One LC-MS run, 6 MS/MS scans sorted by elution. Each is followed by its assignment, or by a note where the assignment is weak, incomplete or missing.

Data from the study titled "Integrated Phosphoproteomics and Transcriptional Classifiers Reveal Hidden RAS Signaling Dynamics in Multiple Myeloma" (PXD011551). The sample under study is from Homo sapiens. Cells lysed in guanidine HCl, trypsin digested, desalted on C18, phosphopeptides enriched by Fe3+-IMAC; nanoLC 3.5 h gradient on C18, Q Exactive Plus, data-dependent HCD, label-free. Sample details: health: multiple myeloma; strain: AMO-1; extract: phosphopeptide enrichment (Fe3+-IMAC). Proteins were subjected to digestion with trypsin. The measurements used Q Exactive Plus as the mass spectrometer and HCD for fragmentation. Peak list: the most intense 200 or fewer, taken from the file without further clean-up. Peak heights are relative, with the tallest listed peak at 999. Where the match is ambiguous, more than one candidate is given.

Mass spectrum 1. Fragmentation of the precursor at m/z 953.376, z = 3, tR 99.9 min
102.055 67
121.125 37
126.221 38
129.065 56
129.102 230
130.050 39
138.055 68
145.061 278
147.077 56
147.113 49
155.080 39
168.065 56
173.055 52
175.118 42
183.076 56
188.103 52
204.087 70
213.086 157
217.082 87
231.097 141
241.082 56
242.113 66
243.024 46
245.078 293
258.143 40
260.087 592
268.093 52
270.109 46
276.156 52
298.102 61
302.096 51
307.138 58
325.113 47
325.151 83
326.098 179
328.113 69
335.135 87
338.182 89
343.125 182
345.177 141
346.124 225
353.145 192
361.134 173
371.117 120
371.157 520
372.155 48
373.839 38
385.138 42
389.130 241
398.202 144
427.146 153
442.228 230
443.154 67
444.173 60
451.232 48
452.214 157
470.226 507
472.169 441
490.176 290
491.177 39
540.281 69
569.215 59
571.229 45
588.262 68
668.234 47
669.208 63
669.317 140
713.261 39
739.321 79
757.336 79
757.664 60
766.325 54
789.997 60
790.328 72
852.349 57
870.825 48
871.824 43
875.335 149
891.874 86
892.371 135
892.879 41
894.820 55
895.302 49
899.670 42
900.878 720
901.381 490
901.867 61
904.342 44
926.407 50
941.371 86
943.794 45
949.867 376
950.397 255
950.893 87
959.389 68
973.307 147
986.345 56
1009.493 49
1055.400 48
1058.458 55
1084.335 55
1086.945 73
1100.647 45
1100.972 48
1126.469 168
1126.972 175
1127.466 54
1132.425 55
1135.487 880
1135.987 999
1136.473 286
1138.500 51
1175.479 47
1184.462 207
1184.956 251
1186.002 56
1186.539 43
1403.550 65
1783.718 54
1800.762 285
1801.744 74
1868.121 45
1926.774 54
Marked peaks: 147.113 -> y1 +K, 276.156 -> y2 +E, 443.154 -> y3 +S[Phospho], 973.307 -> y8, 949.867 -> y17++, 1184.462 -> y22++, 145.061 -> b2 +SG, 260.087 -> b3 +D, 389.130 -> b4 +E, 490.176 -> b5 +T, 959.389 -> b10, 129.102 -> y1-H2O, 258.143 -> y2-H2O, 345.177 -> y3-H3PO4, 588.262 -> y5-H3PO4, 668.234 -> y5-H2O, 669.208 -> y5-NH3, 875.335 -> y8-H3PO4, 1084.335 -> y9-NH3, 1132.425 -> y10-H3PO4, 1403.550 -> y13-H3PO4, 766.325 -> y14-H3PO4++, 852.349 -> y16-H3PO4++, 1800.762 -> y17-H3PO4, 900.878 -> y17-H3PO4++, 1055.400 -> y19-NH3++, 1058.458 -> y20-H3PO4++, 1086.945 -> y21-H3PO4++, 1135.487 -> y22-H3PO4++, 1175.479 -> y22-H2O++, 1186.002 -> y23-H3PO4++, 371.117 -> b4-H2O, 472.169 -> b5-H2O, 569.215 -> b6-H2O, 941.371 -> b10-H2O, 361.134 -> a4, 155.080 -> internal PG, 173.055 -> internal GD, 213.086 -> internal ET-H2O, 217.082 -> internal SE, 231.097 -> internal ET, 242.113 -> internal PGS, 245.078 -> internal DE, 270.109 -> internal PGD, 302.096 -> internal GDE, 328.113 -> internal DET-H2O, 346.124 -> internal DET, 371.157 -> internal PGSE, 398.202 -> internal PGDK, 444.173 -> internal EEQG, 470.226 -> internal PGSEV, 540.281 -> internal PGDKAA, 102.055 -> imm(E), 491.177 -> b5 13C, 901.381 -> y17-H3PO4++ 13C, 1135.987 -> y22-H3PO4++ 13C, 1184.956 -> y22++ 13C
Call: SGDETPGSEVPGDKAAEEQGDDQDS[Phospho]EK selected as M+1 - 0.99
Molecular formula: C109H170N31O57P | Share of listed intensity explained: 67% | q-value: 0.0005 | Taxon: Homo sapiens

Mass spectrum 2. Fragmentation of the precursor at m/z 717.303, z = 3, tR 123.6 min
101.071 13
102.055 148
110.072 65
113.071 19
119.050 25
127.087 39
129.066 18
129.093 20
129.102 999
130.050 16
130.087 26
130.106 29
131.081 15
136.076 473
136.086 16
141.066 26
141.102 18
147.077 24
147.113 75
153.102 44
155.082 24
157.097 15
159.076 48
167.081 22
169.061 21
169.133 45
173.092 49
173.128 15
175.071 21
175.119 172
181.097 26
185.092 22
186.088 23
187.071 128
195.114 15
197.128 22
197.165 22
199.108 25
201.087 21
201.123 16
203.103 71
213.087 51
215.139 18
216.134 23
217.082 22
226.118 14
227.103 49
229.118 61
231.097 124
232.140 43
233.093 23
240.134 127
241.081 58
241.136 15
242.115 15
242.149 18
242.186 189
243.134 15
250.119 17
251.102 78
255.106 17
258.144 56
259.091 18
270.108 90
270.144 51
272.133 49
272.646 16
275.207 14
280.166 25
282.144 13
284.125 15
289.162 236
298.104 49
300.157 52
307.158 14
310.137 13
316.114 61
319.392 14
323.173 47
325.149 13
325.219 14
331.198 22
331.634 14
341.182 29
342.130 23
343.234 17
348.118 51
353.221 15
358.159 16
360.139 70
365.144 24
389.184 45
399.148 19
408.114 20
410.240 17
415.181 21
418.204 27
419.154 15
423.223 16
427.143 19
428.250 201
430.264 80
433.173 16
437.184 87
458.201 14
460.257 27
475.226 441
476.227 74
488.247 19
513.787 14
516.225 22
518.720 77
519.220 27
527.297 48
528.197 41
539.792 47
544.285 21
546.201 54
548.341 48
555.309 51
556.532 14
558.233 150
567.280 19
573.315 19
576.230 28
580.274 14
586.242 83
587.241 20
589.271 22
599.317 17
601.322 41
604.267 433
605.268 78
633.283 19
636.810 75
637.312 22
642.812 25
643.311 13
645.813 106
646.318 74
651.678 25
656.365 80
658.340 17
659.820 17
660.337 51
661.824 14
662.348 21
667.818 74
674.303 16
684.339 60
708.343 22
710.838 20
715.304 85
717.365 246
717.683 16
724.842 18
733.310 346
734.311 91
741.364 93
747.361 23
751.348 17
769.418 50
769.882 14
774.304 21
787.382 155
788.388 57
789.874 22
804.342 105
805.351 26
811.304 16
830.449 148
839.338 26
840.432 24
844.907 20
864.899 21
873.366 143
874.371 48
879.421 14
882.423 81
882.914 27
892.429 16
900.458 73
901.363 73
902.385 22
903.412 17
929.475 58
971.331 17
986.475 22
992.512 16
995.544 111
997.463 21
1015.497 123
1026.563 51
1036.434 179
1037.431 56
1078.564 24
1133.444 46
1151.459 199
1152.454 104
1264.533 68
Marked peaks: 175.119 -> y1 +R, 289.162 -> y2 +N, 418.204 -> y3 +E, 475.226 -> y4 +G, 604.267 -> y5 +E, 733.310 -> y6 +E, 804.342 -> y7 +A, 242.186 -> b2 +LK, 343.234 -> b3 +T, 601.322 -> b5 +EE, 658.340 -> b6 +G, 787.382 -> b7 +E, 900.458 -> b8 +I, 1015.497 -> b9 +D, 272.133 -> y2-NH3, 458.201 -> y4-NH3, 715.304 -> y6-H2O, 873.366 -> y8-H3PO4, 437.184 -> y8-H3PO4++, 1036.434 -> y9-H3PO4, 518.720 -> y9-H3PO4++, 1151.459 -> y10-H3PO4, 576.230 -> y10-H3PO4++, 1264.533 -> y11-H3PO4, 325.219 -> b3-H2O, 159.076 -> internal EG-CO, 169.061 -> internal EG-H2O, 173.092 -> internal AE-CO, 187.071 -> internal EG, 201.087 -> internal AE, 201.123 -> internal ID-CO, 203.103 -> internal TE-CO, 213.087 -> internal TE-H2O, 215.139 -> internal EI-CO, 229.118 -> internal ID, 231.097 -> internal TE, 241.081 -> internal EE-H2O, 243.134 -> internal EI, 259.091 -> internal EE, 282.144 -> internal GEI-H2O, 298.104 -> internal EEG-H2O, 300.157 -> internal GEI, 316.114 -> internal EEG, 342.130 -> internal TEE-H2O, 358.159 -> internal EID, 360.139 -> internal TEE, 415.181 -> internal GEID, 102.055 -> imm(E), 136.076 -> imm(Y), 476.227 -> y4 13C, 519.220 -> y9-H3PO4++ 13C, 605.268 -> y5 13C, 734.311 -> y6 13C, 788.388 -> b7 13C, 805.351 -> y7 13C, 874.371 -> y8-H3PO4 13C, 1037.431 -> y9-H3PO4 13C, 1152.454 -> y10-H3PO4 13C
Call: LKTEEGEIDYS[Phospho]AEEGENR selected as M+1 - 0.99
Molecular formula: C85H134N23O40P | Share of listed intensity explained: 47% | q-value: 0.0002 | Taxon: Homo sapiens

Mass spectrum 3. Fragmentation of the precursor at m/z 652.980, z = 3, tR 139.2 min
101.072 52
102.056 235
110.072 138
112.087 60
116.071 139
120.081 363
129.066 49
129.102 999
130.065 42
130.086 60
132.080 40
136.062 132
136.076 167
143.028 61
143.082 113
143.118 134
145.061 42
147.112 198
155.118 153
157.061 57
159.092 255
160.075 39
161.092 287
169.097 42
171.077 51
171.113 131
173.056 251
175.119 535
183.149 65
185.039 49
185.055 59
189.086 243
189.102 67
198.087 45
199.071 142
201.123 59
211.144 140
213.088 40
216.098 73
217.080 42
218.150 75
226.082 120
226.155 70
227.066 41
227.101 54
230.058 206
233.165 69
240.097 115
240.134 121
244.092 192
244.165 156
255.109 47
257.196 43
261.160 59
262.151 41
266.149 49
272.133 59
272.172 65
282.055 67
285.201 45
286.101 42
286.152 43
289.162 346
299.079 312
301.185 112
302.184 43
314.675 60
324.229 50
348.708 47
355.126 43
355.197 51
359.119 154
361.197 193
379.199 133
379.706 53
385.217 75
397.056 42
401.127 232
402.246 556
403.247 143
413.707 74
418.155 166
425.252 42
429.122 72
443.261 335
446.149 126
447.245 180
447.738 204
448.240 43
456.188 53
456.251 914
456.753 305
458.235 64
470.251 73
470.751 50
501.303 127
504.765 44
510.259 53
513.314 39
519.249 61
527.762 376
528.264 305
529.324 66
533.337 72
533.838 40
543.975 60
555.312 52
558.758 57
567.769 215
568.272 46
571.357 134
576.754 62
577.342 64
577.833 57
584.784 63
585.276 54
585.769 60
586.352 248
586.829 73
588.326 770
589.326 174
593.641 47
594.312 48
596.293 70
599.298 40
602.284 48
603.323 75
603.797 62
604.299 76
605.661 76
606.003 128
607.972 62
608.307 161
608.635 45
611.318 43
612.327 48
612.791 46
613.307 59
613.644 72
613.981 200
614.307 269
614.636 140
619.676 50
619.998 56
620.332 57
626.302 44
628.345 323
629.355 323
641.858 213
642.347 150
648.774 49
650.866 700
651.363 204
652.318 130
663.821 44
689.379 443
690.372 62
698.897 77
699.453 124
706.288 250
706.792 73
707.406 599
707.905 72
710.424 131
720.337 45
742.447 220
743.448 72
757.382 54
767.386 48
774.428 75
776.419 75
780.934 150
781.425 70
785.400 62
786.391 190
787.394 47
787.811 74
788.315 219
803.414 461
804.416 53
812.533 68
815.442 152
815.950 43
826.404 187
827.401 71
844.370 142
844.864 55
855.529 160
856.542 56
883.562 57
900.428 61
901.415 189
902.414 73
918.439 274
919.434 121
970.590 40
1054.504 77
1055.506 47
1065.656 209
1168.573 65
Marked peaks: 175.119 -> y1 +R, 289.162 -> y2 +N, 402.246 -> y3 +L, 588.326 -> y4 +W, 689.379 -> y5 +T, 803.414 -> y6 +N, 918.439 -> y7 +D, 285.201 -> b2 +KR, 513.314 -> b4 +VE, 628.345 -> b5 +D, 314.675 -> b5++, 757.382 -> b6 +E, 379.199 -> b6++, 576.754 -> b9++ +S[Phospho]LD, 272.133 -> y2-NH3, 385.217 -> y3-NH3, 286.152 -> y4-NH3++, 785.400 -> y6-H2O, 786.391 -> y6-NH3, 900.428 -> y7-H2O, 901.415 -> y7-NH3, 611.318 -> b5-NH3, 826.404 -> b7-H3PO4, 413.707 -> b7-H3PO4++, 470.251 -> b8-H3PO4++, 1054.504 -> b9-H3PO4, 527.762 -> b9-H3PO4++, 1168.573 -> b10-H3PO4, 584.784 -> b10-H3PO4++, 102.056 -> imm(E), 112.087 -> imm(R-NH3), 159.092 -> imm(W), 403.247 -> y3 13C, 470.751 -> b8-H3PO4++ 13C, 528.264 -> b9-H3PO4++ 13C, 589.326 -> y4 13C, 612.327 -> b5-NH3 13C, 787.394 -> y6-NH3 13C, 804.416 -> y6 13C, 827.401 -> b7-H3PO4 13C, 902.414 -> y7-NH3 13C, 919.434 -> y7 13C, 1055.506 -> b9-H3PO4 13C
Call: KRVEDES[Phospho]LDNTWLNR selected as M+2 - 0.90
Molecular formula: C79H128N25O31P | Share of listed intensity explained: 28% | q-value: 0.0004 | Taxon: Homo sapiens

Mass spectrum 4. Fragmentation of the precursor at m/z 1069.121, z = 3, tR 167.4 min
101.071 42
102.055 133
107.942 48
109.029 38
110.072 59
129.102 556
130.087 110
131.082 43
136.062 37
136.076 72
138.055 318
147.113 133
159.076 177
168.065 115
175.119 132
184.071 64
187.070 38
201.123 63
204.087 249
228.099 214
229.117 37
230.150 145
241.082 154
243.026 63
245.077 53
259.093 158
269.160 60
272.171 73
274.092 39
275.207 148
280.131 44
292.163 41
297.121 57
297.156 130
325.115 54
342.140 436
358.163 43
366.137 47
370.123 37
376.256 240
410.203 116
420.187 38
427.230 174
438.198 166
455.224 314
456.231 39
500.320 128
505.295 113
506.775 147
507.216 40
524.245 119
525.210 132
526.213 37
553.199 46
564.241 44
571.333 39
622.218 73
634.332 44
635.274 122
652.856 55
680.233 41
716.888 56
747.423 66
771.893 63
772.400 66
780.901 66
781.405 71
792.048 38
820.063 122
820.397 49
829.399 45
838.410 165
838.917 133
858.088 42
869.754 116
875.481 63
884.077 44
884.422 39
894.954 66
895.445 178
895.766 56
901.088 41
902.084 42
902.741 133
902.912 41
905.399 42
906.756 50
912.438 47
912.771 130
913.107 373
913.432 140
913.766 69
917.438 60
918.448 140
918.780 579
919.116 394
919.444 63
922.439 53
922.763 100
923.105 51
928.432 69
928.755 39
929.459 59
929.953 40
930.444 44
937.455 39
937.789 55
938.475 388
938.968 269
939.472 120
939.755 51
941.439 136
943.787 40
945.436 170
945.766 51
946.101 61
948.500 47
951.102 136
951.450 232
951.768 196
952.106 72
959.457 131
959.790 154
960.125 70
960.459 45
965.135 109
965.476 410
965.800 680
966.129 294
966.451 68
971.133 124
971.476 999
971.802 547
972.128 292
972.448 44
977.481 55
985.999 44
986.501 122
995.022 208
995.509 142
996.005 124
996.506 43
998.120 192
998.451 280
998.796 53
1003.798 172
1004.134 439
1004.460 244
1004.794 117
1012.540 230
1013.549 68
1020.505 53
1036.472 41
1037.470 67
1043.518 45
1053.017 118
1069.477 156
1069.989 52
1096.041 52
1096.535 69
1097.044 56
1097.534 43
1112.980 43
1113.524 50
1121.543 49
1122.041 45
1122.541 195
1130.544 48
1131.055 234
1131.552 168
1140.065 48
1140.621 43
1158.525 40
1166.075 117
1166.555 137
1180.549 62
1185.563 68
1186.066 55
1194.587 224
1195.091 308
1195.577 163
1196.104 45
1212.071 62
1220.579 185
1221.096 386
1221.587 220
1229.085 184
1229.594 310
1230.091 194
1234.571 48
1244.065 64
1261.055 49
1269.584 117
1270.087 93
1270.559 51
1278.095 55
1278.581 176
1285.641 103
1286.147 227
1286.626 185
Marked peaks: 147.113 -> y1 +K, 275.207 -> y2 +K, 376.256 -> y3 +T, 505.295 -> y4 +E, 634.332 -> y5 +E, 747.423 -> y6 +L, 875.481 -> y7 +Q, 1012.540 -> y8 +H, 506.775 -> y8++, 1140.621 -> y9 +K, 780.901 -> y12++ +EQY, 838.410 -> y13++ +D, 894.954 -> y14++ +L, 938.475 -> y15++ +S, 995.022 -> y16++ +I, 1096.041 -> y18++ +SD, 159.076 -> b2 +TG, 553.199 -> b5 +S[Phospho]NI, 129.102 -> y1-H2O, 130.087 -> y1-NH3, 995.509 -> y8-NH3, 771.893 -> y12-H2O++, 929.459 -> y15-H2O++, 985.999 -> y16-H2O++, 986.501 -> y16-NH3++, 1043.518 -> y17-H2O++, 1130.544 -> y19-H3PO4++, 1166.075 -> y20-H3PO4++, 1194.587 -> y21-H3PO4++, 1234.571 -> y21-H2O++, 1278.095 -> y22-H3PO4++, 228.099 -> b3-H3PO4, 342.140 -> b4-H3PO4, 455.224 -> b5-H3PO4, 622.218 -> b6-H3PO4, 131.082 -> a2, 525.210 -> a5, 358.163 -> internal LDE, 101.071 -> imm(Q), 102.055 -> imm(E), 110.072 -> imm(H), 136.076 -> imm(Y), 456.231 -> b5-H3PO4 13C, 526.213 -> a5 13C, 772.400 -> y12-H2O++ 13C, 781.405 -> y12++ 13C, 838.917 -> y13++ 13C, 929.953 -> y15-H2O++ 13C, 996.506 -> y8-NH3 13C, 1013.549 -> y8 13C, 1096.535 -> y18++ 13C, 1097.044 -> y18++ 13C2, 1195.091 -> y21-H3PO4++ 13C
Call: TGS[Phospho]NIS[Phospho]GAS[Phospho]SDISLDEQYKHQLEETKK - 0.55; else TGS[Phospho]NIS[Phospho]GASS[Phospho]DISLDEQYKHQLEETKK - 0.35
Taxon: Homo sapiens

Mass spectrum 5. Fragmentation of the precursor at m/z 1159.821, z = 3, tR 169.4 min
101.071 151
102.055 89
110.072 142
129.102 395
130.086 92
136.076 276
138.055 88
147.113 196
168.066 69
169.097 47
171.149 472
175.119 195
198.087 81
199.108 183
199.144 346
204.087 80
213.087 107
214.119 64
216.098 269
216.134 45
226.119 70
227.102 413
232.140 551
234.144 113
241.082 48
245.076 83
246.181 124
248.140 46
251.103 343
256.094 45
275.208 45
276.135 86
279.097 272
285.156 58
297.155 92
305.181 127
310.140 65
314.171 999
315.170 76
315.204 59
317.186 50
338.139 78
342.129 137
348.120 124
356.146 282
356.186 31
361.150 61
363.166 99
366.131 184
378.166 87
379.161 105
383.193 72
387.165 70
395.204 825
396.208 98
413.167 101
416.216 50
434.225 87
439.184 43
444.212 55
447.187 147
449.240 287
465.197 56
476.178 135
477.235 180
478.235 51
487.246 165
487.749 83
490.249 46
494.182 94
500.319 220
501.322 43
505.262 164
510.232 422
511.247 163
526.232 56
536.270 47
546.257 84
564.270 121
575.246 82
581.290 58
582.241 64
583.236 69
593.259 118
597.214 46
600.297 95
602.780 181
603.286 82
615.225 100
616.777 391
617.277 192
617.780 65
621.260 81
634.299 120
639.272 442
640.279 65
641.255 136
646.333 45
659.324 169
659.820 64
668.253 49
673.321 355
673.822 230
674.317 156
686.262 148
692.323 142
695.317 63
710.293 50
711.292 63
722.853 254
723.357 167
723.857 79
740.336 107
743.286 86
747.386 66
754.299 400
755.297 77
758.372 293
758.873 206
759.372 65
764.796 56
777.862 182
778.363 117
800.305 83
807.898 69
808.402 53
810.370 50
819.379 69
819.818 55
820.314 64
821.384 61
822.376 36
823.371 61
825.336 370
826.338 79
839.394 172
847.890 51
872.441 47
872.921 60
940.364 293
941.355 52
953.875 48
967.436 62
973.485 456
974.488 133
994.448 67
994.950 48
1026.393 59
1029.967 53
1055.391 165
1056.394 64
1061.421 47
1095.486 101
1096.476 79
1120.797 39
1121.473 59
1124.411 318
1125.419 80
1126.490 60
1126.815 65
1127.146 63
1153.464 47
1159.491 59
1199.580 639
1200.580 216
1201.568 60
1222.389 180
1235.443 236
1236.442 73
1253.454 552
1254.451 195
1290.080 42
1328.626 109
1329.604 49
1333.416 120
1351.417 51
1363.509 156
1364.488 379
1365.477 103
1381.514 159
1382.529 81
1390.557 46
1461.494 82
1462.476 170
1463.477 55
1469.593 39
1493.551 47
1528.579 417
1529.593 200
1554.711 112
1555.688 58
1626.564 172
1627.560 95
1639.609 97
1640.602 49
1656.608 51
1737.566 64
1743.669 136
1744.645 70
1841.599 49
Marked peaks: 147.113 -> y1 +K, 234.144 -> y2 +S, 305.181 -> y3 +A, 434.225 -> y4 +E, 505.262 -> y5 +A, 634.299 -> y6 +E, 747.386 -> y7 +L, 973.485 -> y9 +PE, 487.246 -> y9++, 1199.580 -> y11 +PE, 600.297 -> y11++, 1328.626 -> y12 +E, 1554.711 -> y14 +PE, 777.862 -> y14++, 615.225 -> b6, 686.262 -> b7 +A, 743.286 -> b8 +G, 800.305 -> b9 +G, 1026.393 -> b11 +PE, 129.102 -> y1-H2O, 130.086 -> y1-NH3, 216.134 -> y2-H2O, 416.216 -> y4-H2O, 819.379 -> y15-H2O++, 847.890 -> y16-H2O++, 1290.080 -> y25-H3PO4++, 256.094 -> b3-H2O, 597.214 -> b6-H2O, 668.253 -> b7-H2O, 1159.491 -> prec+++, 101.071 -> imm(Q), 102.055 -> imm(E), 487.749 -> y9++ 13C, 778.363 -> y14++ 13C, 974.488 -> y9 13C, 1200.580 -> y11 13C
Call: ASDPDEAGGPEGS[Phospho]EAVQSGTPEEPEPELEAEASK selected as M+1 - 0.30; else ASDPDEAGGPEGSEAVQS[Phospho]GTPEEPEPELEAEASK selected as M+1 - 0.30; else ASDPDEAGGPEGSEAVQSGT[Phospho]PEEPEPELEAEASK selected as M+1 - 0.25
Taxon: Homo sapiens

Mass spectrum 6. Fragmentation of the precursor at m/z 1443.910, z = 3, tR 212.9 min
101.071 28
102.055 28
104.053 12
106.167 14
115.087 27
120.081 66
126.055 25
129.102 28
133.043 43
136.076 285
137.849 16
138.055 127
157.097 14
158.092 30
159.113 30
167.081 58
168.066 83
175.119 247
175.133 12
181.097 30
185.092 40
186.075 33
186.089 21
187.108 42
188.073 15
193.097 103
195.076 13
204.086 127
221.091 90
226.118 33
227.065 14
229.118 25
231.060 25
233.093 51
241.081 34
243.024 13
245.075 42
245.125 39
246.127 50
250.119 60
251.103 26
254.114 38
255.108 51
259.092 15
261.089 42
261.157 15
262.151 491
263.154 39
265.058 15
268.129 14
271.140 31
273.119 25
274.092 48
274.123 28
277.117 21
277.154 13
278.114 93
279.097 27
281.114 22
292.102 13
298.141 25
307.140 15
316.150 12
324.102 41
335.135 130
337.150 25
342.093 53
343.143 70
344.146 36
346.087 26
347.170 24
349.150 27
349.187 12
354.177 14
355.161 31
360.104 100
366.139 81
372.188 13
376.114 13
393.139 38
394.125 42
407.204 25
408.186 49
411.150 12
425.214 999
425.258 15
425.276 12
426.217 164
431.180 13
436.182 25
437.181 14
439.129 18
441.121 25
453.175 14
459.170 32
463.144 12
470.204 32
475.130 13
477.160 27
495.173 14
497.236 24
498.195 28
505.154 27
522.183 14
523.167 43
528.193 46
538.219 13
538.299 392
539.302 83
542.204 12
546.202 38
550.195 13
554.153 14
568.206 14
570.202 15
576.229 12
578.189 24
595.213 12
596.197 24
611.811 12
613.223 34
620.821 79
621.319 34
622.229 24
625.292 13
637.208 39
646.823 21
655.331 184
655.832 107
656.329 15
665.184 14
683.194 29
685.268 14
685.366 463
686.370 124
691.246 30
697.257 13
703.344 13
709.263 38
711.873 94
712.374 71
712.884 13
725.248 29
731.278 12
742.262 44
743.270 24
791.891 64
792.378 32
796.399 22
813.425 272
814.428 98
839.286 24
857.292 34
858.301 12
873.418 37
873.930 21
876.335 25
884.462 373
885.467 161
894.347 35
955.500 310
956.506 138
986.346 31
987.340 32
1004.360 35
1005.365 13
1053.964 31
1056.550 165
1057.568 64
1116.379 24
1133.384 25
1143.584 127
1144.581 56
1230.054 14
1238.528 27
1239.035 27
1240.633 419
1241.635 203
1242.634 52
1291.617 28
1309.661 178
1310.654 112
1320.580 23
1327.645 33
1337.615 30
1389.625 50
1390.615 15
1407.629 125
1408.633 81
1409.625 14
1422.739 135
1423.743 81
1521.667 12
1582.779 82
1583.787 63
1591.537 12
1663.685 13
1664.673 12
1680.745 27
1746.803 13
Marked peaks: 175.119 -> y1 +R, 262.151 -> y2 +S, 425.214 -> y3 +Y, 538.299 -> y4 +I, 685.366 -> y5 +F, 813.425 -> y6 +Q, 884.462 -> y7 +A, 955.500 -> y8 +A, 1056.550 -> y9 +T, 1143.584 -> y10 +S, 1240.633 -> y11 +P, 620.821 -> y11++, 1407.629 -> y12 +S[Phospho], 1680.745 -> y14 +C[Carbamidomethyl]I, 221.091 -> b2 +GY, 335.135 -> b3 +N, 498.195 -> b4 +Y, 613.223 -> b5 +D, 742.262 -> b6 +E, 857.292 -> b7 +D, 1004.360 -> b8 +F, 158.092 -> y1-NH3, 245.125 -> y2-NH3, 407.204 -> y3-H2O, 408.186 -> y3-NH3, 796.399 -> y6-NH3, 611.811 -> y11-H2O++, 1309.661 -> y12-H3PO4, 1389.625 -> y12-H2O, 655.331 -> y12-H3PO4++, 1422.739 -> y13-H3PO4, 711.873 -> y13-H3PO4++, 1582.779 -> y14-H3PO4, 791.891 -> y14-H3PO4++, 873.418 -> y15-H3PO4++, 595.213 -> b5-H2O, 596.197 -> b5-NH3, 725.248 -> b6-NH3, 839.286 -> b7-H2O, 986.346 -> b8-H2O, 987.340 -> b8-NH3, 1116.379 -> b9-NH3, 193.097 -> a2, 307.140 -> a3, 470.204 -> a4, 157.097 -> internal PS-CO, 159.113 -> internal SV-CO, 167.081 -> internal PS-H2O, 185.092 -> internal PS, 186.089 -> internal GQ, 187.108 -> internal SV, 227.065 -> internal DE-H2O, 229.118 -> internal DL, 231.060 -> internal DD, 233.093 -> internal YS-H2O, 245.075 -> internal DE, 246.127 -> internal C[Carbamidomethyl]I-CO, 250.119 -> internal YN-CO, 251.103 -> internal YS, 255.108 -> internal GQS-H2O, 261.157 -> internal FI, 265.058 -> internal S[Phospho]P, 271.140 -> internal AAQ, 273.119 -> internal GQS, 274.123 -> internal C[Carbamidomethyl]I, 277.117 -> internal FE, 277.154 -> internal LY, 278.114 -> internal YN, 279.097 -> internal YD, 298.141 -> internal SVE-H2O, 316.150 -> internal SVE, 324.102 -> internal YC[Carbamidomethyl], 342.093 -> internal DED-H2O, 344.146 -> internal DDL, 346.087 -> internal DDD, 347.170 -> internal AQF, 349.150 -> internal YGQ, 360.104 -> internal DED, 372.188 -> internal GQSV, 393.139 -> internal NYD, 394.125 -> internal DDY, 431.180 -> internal SVED, 436.182 -> internal YGQS, 439.129 -> internal DYC[Carbamidomethyl], 441.121 -> internal C[Carbamidomethyl]IS[Phospho], 459.170 -> internal DDDL, 475.130 -> internal EDDD, 522.183 -> internal NYDE, 523.167 -> internal YDED, 554.153 -> internal DDYC[Carbamidomethyl], 101.071 -> imm(Q), 102.055 -> imm(E), 120.081 -> imm(F), 133.043 -> imm(C(cam)), 136.076 -> imm(Y), 263.154 -> y2 13C, 426.217 -> y3 13C, 437.181 -> internal YGQS 13C, 539.302 -> y4 13C, 621.319 -> y11++ 13C, 655.832 -> y12-H3PO4++ 13C, 656.329 -> y12-H3PO4++ 13C2, 686.370 -> y5 13C, 712.374 -> y13-H3PO4++ 13C, 743.270 -> b6 13C, 814.428 -> y6 13C, 858.301 -> b7 13C, 885.467 -> y7 13C, 956.506 -> y8 13C, 1005.365 -> b8 13C, 1144.581 -> y10 13C, 1241.635 -> y11 13C, 1242.634 -> y11 13C2, 1310.654 -> y12-H3PO4 13C, 1408.633 -> y12 13C, 1409.625 -> y12 13C2, 1423.743 -> y13-H3PO4 13C, 1583.787 -> y14-H3PO4 13C
Call: GYNYDEDFEDDDLYGQSVEDDYC[Carbamidomethyl]IS[Phospho]PSTAAQFIYSR selected as M+2 - 0.95; else GYNYDEDFEDDDLYGQ[Deamidated]SVEDDYC[Carbamidomethyl]IS[Phospho]PSTAAQFIYSR selected as M+1 - 0.05
Molecular formula: C185H256N43O74PS | Share of listed intensity explained: 82% | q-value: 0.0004 | Taxon: Homo sapiens